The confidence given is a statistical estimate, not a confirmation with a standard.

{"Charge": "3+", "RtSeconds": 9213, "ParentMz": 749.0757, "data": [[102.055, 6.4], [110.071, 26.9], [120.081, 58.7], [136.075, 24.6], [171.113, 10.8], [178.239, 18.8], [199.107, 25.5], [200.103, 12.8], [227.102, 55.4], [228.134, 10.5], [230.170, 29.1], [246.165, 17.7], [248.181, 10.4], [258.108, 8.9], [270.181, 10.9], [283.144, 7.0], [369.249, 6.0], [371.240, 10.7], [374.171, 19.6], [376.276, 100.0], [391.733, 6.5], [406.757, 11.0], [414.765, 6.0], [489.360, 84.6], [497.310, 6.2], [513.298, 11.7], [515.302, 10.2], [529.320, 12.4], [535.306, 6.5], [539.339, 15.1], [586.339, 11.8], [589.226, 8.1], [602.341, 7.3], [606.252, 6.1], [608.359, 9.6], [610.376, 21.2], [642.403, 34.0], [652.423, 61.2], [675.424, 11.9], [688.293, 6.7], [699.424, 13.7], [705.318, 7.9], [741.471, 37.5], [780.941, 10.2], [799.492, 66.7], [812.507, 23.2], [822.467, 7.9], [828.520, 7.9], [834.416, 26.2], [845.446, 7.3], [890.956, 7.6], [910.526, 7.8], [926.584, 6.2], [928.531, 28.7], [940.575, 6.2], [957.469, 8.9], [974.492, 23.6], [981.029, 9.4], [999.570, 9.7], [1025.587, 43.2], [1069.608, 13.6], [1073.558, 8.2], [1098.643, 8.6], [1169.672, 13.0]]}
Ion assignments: y(1) (376.276); y(2) (489.360); y(3) (652.423); y(4) (799.492); y(5) (928.531); y(6) (1025.587); y(6)^2 (513.298); b(2) (171.113); b(3) (270.181); b(4) (369.249); b(5) (497.310); b(8) (845.446); b(9) (974.492); b(10) (1073.558); y(4)-NH3^2 (391.733); y(5)-H2O (910.526); b(9)-NH3 (957.469); int. PE-CO (199.107); int. PE (227.102); int. VQ (228.134); int. FPE (374.171); imm(E) (102.055); imm(F) (120.081); imm(Y) (136.075); whole tag (230.170)
Leading candidate: IGVVQFSNEVFPEFYLK(tmt)
Posterior probability: 99%
Competing matches: none
Elemental formula: C106[13C]4H162N21[15N]O28; Precursor error: +0.9 ppm; Bond coverage: 13 of 16; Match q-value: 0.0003; Taxon: Felis catus; Order not shown by the fragments: I1-G2, F6-N8

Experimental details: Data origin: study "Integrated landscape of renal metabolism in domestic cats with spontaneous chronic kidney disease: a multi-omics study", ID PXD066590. The sample analysed here came from Felis catus. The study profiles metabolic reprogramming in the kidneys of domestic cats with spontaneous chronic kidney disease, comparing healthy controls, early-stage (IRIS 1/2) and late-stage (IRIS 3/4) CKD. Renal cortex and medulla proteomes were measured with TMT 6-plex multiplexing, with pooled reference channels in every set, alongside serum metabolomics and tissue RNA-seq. The sample: material: kidney medulla. Protease used: trypsin. Mass spectrometer used: Orbitrap Fusion Lumos.